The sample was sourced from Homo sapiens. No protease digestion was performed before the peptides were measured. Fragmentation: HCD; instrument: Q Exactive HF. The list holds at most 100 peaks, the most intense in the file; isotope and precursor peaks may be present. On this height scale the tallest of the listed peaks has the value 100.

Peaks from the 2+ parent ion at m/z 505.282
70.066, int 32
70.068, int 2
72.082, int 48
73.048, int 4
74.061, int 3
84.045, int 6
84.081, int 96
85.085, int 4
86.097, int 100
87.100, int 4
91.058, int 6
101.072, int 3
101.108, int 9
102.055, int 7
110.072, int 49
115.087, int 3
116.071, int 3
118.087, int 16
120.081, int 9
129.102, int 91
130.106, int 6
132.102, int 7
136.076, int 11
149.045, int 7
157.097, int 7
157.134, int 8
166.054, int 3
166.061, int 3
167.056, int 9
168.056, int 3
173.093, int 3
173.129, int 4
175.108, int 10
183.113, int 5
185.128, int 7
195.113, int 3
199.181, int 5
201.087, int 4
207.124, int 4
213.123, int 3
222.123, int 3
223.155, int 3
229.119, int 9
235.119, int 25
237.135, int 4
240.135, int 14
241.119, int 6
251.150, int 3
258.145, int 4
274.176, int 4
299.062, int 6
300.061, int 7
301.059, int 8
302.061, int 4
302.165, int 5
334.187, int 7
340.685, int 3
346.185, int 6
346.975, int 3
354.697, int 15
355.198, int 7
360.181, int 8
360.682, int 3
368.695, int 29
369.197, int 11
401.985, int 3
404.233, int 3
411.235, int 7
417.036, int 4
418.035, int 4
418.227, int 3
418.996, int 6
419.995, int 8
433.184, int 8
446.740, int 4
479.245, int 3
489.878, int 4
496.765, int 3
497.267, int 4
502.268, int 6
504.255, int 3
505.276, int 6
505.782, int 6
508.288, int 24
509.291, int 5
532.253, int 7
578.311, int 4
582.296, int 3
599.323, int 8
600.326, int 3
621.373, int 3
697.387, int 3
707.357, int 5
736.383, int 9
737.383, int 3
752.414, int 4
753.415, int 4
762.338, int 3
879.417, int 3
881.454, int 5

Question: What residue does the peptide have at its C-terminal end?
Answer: Valine [V].

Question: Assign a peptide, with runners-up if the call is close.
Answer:
#1 KEMLPHVGV (secure)

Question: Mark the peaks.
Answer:
70.066,imm P
72.082,imm V
84.045,imm E-18
84.081,imm K-17
85.085,imm K-17 13C
86.097,imm L/I
87.100,imm L/I 13C
101.108,a1
102.055,imm E
110.072,imm H
118.087,y1
157.097,y2-18
175.108,y2
207.124,int. PH-28
235.119,int. PH
237.135,int. HV
240.135,b2-18
241.119,b2-17
258.145,b2
274.176,y3
334.187,int. PHV
360.181,b6-17^2
360.682,b6-17^2 13C
368.695,b6^2
369.197,b6^2 13C
411.235,y4
418.227,b7^2
446.740,b8^2
479.245,int. MLPH
496.765,parent-17^2
497.267,parent-17^2 13C
502.268,b4
505.276,parent^2
505.782,parent^2 13C
508.288,y5
509.291,y5 13C
582.296,b5-17
599.323,b5
600.326,b5 13C
621.373,y6
736.383,b6
737.383,b6 13C
752.414,y7
753.415,y7 13C
881.454,y8

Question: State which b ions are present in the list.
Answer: b2, b4, b5, b6, b7 and b8.

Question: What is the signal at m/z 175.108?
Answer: The peak at m/z 175.108 is assigned to y2, which represents the last 2 residues (GV), charge 1+.